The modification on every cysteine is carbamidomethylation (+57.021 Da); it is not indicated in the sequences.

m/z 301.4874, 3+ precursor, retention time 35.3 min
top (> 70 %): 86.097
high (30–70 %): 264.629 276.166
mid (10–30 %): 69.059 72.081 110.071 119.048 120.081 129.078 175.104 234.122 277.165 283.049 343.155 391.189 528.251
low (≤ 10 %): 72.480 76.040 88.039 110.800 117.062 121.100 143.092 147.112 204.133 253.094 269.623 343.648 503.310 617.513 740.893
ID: INFHDTR, probability 0.90
Precursor error: -0.3 ppm
Share of listed intensity explained: 56%
Protein: ATP-dependent Clp protease ATP-binding subunit ClpX (clpX, Q04JH9)
Organism: Streptococcus pneumoniae
Observed mass: 901.440 Da
Assignments: 86.097 -> Imm-L/I; 276.166 -> y2; 264.629 -> y4²⁺; 110.071 -> Imm-H; 120.081 -> Imm-F; 391.189 -> y3; 528.251 -> y4; 88.039 -> Imm-D; 253.094 -> int(HD)

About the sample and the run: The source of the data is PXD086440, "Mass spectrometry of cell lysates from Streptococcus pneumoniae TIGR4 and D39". Species in the dataset: Streptococcus pneumoniae TIGR4 and Streptococcus pneumoniae D39. Recorded for this sample: strain: D39; genotype: wild type; material: cell lysate; extract: size-exclusion fractions 4-5, >10 kDa, SDS-PAGE band. Digestion: trypsin. Data acquired on Q Exactive HF.